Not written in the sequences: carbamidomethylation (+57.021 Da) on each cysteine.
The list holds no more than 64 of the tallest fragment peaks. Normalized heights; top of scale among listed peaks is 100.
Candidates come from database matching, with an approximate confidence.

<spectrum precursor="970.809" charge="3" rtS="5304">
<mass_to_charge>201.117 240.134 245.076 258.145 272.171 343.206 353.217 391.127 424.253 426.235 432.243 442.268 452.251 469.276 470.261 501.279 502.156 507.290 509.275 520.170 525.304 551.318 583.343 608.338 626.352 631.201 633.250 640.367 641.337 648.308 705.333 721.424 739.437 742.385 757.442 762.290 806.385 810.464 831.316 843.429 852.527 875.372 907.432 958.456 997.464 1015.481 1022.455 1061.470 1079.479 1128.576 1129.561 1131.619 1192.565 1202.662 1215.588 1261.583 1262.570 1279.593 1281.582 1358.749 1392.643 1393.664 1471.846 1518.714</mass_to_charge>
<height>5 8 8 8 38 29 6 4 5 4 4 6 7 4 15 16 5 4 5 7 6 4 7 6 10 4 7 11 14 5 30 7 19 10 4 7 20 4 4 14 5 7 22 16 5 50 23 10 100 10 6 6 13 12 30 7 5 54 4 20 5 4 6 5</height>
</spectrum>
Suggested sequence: VASIATTLLEM[Oxidation]GADEISLGDTTGM[Oxidation]GTAPR
Probability correct: 99%
Molecular formula: C120H204N32O47S2 | Monoisotopic mass: 2909.3998 Da | Share of listed intensity explained: 76% | Cleavages seen: 15 of 28 | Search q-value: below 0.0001 | Protein match: hydroxymethylglutaryl-CoA lyase (SMACR_04155, A0A8S8ZMD5) | Residues: 253-281 | Organism: Sordaria macrospora | Residues the ladder does not order: V1-S3, I4-A5, T6-L8, L9-E15, G25-T26, P28-R29
Labelled peaks: 240.13 -> b3-H2O; 245.08 -> int(DE); 258.15 -> b3; 272.17 -> y2; 343.21 -> y3; 353.22 -> b4-H2O; 391.13 -> int(M[Oxidation]GAD); 424.25 -> b5-H2O; 442.27 -> b5; 501.28 -> y5; 525.30 -> b6-H2O; 626.35 -> b7-H2O; 641.34 -> y7-CH4SO; 648.31 -> y6; 705.33 -> y7; 739.44 -> b8-H2O; 742.39 -> y8-CH4SO; 757.44 -> b8; 806.39 -> y8; 843.43 -> y9-CH4SO; 852.53 -> b9-H2O; 907.43 -> y9; 958.46 -> y10-CH4SO; 1015.48 -> y11-CH4SO; 1022.46 -> y10; 1061.47 -> y11-H2O; 1079.48 -> y11; 1128.58 -> b11-H2O; 1192.57 -> y12; 1215.59 -> y13-CH4SO; 1261.58 -> y13-H2O; 1262.57 -> y13-NH3; 1279.59 -> y13; 1518.71 -> b15

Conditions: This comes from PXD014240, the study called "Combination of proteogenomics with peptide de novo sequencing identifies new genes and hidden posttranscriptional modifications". The sample originates from Sordaria macrospora. Mycelium ground in liquid nitrogen, buffer extraction, ethanol precipitation, trypsin or GluC digestion; fractionated peptides on Ultimate 3000 nanoLC with Q Exactive HF, or unfractionated on Orbitrap Fusion Lumos for label-free quantification and PRM; PEAKS searches. Conditions of this sample: strain: R19027 (wild type); genotype: wild type; genome: PRJNA391581; material: mycelium; time: 7 days; medium: BMM liquid medium; method: trypsin digestion, pH 8. The digesting enzyme was trypsin.